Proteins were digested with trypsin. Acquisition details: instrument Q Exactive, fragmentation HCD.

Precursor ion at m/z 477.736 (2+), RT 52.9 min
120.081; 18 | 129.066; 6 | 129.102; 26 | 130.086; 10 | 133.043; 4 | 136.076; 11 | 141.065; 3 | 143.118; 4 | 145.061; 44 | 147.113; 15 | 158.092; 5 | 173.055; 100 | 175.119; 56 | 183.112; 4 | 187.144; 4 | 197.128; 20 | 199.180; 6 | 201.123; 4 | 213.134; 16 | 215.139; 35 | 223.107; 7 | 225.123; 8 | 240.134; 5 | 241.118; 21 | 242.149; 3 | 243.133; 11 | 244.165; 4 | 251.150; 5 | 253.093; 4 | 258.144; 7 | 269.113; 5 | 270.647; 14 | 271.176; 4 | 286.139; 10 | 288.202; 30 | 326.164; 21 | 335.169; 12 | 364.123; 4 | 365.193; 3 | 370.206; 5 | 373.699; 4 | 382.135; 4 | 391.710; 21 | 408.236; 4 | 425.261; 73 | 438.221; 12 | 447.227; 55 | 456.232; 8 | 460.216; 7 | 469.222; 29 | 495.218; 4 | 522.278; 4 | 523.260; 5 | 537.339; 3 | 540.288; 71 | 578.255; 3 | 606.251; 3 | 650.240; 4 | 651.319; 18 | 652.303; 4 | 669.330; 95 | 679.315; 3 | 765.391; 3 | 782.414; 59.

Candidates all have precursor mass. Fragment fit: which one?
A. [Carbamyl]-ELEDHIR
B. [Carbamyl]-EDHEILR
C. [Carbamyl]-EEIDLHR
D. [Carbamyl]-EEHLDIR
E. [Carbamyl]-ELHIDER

Pick A, [Carbamyl]-ELEDHIR. Matching b and y ions: 11 for A, 5 for B, 7 for C, 5 for D and 9 for E.

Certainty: 90%
Labelled peaks: a1 at 145.061, y1-NH3 at 158.092, b1 at 173.055, y1 at 175.119, internal-LE-CO at 215.139, internal-LE-H2O at 225.123, internal-LE at 243.133, internal-HI at 251.150, internal-DH at 253.093, a2 at 258.144, y4++ at 270.647, y2-NH3 at 271.176, b2 at 286.139, y2 at 288.202, y5-H2O++ at 326.164, y5++ at 335.169, internal-EDH-H2O at 364.123, internal-EDH at 382.135, y6++ at 391.710, y3-NH3 at 408.236, y3 at 425.261, precursor-NH3++ at 469.222, internal-LEDH at 495.218, y4-H2O at 522.278, y4-NH3 at 523.260, y4 at 540.288, y5-H2O at 651.319, y5-NH3 at 652.303, y5 at 669.330, y6-NH3 at 765.391, y6 at 782.414